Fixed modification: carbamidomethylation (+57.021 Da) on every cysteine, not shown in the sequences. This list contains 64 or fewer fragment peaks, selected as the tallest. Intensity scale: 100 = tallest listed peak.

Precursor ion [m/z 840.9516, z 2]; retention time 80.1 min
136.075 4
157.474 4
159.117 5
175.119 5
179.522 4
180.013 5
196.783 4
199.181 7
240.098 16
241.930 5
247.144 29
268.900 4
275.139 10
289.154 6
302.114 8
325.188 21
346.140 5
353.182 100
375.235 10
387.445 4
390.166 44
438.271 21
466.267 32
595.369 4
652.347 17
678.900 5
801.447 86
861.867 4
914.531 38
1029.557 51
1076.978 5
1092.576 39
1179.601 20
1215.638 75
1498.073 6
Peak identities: y1 at 175.119 | b2 at 240.098 | WD internal at 302.114 | a3 at 325.188 | b3 at 353.182 | y3 at 375.235 | a4 at 438.271 | b4 at 466.267 | b5 at 652.347 | y7 at 801.447 | y8 at 914.531 | y9 at 1029.557 | y10 at 1215.638
Top hit: (-17.03)-QQLIWDLPTLDSLR
Probability correct: 0.99
Modifications: cyclisation to pyroglutamate on the N-terminus; Molecular formula: C77H121N19O23; Precursor mass error: +0.2 ppm; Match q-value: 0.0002; Source protein: ABC transporter (slr1901, P73329); Protein positions: 103-116; Protein's organism: Synechocystis sp.; Neutral mass: 1679.889 Da; Residues whose order the peaks leave open: Q1-Q2, P8-D11, S12-L13

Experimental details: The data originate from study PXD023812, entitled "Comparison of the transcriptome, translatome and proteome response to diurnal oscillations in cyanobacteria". Material from Synechocystis sp. PCC 6803 substr. GT-I was analysed. Sample details: strain: PCC 6803 substrain GT-I; material: cells; medium: BG-11; setting: turbidostat photobioreactor, artificial day-night light regime, 7% CO2. The protease here was trypsin. Acquired on Q Exactive HF with HCD.